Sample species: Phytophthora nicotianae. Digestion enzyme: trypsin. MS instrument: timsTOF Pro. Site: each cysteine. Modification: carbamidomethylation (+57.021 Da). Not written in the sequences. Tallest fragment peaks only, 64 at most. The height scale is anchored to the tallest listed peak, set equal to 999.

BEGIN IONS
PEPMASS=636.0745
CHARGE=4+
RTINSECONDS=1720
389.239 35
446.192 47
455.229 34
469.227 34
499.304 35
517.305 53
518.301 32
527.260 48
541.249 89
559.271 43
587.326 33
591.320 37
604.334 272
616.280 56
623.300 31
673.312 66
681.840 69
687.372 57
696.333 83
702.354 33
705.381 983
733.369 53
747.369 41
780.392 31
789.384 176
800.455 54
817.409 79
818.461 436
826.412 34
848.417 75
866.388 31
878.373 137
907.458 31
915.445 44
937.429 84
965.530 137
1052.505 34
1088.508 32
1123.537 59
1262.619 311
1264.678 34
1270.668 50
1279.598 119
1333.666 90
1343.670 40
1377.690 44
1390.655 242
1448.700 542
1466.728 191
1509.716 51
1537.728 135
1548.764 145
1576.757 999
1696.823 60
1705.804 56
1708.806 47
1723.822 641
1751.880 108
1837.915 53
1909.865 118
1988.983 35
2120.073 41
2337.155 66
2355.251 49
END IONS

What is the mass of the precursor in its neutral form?
Taking the proton mass 1.00728 off the m/z and then multiplying by 4 gives 2540.269 Da.

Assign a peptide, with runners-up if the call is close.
{"SVPHHDEIHAPLDQFLTSQELK": "99%"}

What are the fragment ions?
389.239  y3
517.305  y4
604.334  y5
705.381  y6
818.461  y7
965.530  y8
673.312  b6
915.445  b8
1052.505  b9
1123.537  b10
1333.666  b12
1448.700  b13
1576.757  b14
1723.822  b15
687.372  y6-H2O
800.455  y7-H2O
2337.155  y20-H2O
1705.804  b15-H2O
1548.764  a14
446.192  int(TSQE)
Another precursor seems to contribute: AYVKEPEPIDFDYYR/3 at m/z 635.64, with b5 591.320, y4 616.280, b7 817.409, y6 878.373, y8 1088.508